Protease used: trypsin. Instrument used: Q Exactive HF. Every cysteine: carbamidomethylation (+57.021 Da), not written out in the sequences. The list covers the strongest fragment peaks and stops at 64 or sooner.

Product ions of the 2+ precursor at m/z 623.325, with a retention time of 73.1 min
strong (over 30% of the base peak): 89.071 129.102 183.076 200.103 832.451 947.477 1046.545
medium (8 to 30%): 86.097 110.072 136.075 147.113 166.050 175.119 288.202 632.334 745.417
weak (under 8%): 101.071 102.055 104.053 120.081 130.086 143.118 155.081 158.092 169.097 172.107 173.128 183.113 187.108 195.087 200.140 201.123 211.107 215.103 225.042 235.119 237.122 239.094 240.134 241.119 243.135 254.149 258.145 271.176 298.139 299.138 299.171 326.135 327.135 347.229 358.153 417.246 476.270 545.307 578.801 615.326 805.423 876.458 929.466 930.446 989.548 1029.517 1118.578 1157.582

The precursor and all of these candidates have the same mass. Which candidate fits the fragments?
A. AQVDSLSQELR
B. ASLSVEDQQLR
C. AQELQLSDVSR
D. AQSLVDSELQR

Option A: AQVDSLSQELR. Matches (b and y ions) = 11 for A, 2 for B, 3 for C and 5 for D.

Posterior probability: 99%
Marked peaks: y_1 (175.119), y_2 (288.202), y_3 (417.246), y_4 (545.307), y_5 (632.334), y_6 (745.417), y_7 (832.451), y_8 (947.477), y_9 (1046.545), b_2 (200.103), b_3 (299.171), y_1-NH3 (158.092), y_8-H2O (929.466), y_8-NH3 (930.446), y_9-NH3 (1029.517), y_10-NH3 (1157.582), y_10-H2O++ (578.801), b_2-NH3 (183.076), a_2 (172.107), a_3 (271.176), SL-CO internal (173.128), SL-H2O internal (183.113), VD-CO internal (187.108), SL internal (201.123), VD internal (215.103), EL internal (243.135), L/I immonium (86.097), Q immonium (101.071), E immonium (102.055)
Further peaks fit a co-eluting peptide: KELATDIESLK, 2+, precursor 623.85. Ions: y_1 (147.113), b_2 (258.145), y_3 (347.229), y_4 (476.270), y_7 (805.423), y_9 (989.548)